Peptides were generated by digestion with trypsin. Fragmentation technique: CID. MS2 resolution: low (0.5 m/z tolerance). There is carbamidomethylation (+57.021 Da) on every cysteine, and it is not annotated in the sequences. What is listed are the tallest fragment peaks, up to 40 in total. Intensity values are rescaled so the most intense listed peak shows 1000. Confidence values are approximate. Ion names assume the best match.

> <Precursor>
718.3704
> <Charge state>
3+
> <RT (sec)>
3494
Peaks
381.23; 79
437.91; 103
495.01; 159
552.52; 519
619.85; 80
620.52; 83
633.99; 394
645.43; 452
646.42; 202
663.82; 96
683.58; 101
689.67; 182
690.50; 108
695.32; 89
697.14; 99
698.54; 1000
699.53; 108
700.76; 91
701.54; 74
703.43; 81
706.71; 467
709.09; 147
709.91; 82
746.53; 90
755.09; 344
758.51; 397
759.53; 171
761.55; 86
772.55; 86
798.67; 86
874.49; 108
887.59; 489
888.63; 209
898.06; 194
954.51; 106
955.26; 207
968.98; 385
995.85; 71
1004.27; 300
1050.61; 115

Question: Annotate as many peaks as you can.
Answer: 645.43 y6, 758.51 y7, 887.59 y8, 1050.61 y9, 697.14 y12^2, 381.23 b7^2, 874.49 b8, 437.91 b8^2, 495.01 b9^2, 552.52 b10^2, 633.99 b11^2, 698.54 b12^2, 755.09 b13^2, 798.67 b14^2, 898.06 b16^2, 954.51 b17^2, 1004.27 b18^2, 646.42 y6 M+1, 759.53 y7 M+1, 888.63 y8 M+1

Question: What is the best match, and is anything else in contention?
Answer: SSLHHQALNDYEISQAIVK
Match confidence: confident

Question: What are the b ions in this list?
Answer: b7, b8, b9, b10, b11, b12, b13, b14, b16, b17 and b18.

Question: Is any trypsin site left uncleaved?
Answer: Missed cleavages: none.

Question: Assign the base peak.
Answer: The ion observed at m/z 698.54 is b12^2. It represents the first 12 residues (SSLHHQALNDYE), charge 2+.

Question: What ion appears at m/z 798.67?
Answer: The ion b14^2 gives the peak at m/z 798.67; it corresponds to the first 14 residues (SSLHHQALNDYEIS), charge 2+.